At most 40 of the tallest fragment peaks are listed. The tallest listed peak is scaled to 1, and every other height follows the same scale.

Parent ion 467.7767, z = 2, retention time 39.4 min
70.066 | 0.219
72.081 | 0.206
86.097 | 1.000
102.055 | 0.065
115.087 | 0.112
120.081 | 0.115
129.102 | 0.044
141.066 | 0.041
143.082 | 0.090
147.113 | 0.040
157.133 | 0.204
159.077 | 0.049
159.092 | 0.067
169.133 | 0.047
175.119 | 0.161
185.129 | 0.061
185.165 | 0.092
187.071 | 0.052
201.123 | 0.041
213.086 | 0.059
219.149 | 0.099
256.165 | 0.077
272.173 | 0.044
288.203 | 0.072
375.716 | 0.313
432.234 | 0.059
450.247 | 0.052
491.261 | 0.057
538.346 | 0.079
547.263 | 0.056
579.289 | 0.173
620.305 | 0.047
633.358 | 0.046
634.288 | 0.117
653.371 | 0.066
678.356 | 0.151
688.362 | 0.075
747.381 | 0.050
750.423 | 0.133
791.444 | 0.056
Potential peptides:
* AIPDIIHR	moderate, 80%
* ALPDILHR	very low, 20%
What each peak is (best match): 175.119 (y1); 538.346 (y4); 653.371 (y5); 750.423 (y6); 375.716 (y6(2+)); 185.129 (b2); 157.133 (a2); 213.086 (internal-PD); 70.066 (imm. P); 86.097 (imm. L/I)
Further peaks fit a co-eluting peptide: AALVEFQR [z=2] - 143.082 (b2); 256.165 (b3); 450.247 (y3); 579.289 (y4); 678.356 (y5); 791.444 (y6)

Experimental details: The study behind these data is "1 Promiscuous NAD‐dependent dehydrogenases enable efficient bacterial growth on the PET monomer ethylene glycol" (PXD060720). organism=Paracoccus denitrificans SD1. Recorded for this sample: material: cells. Digestion was done with trypsin. MS/MS on Orbitrap Exploris 480, fragmentation by HCD.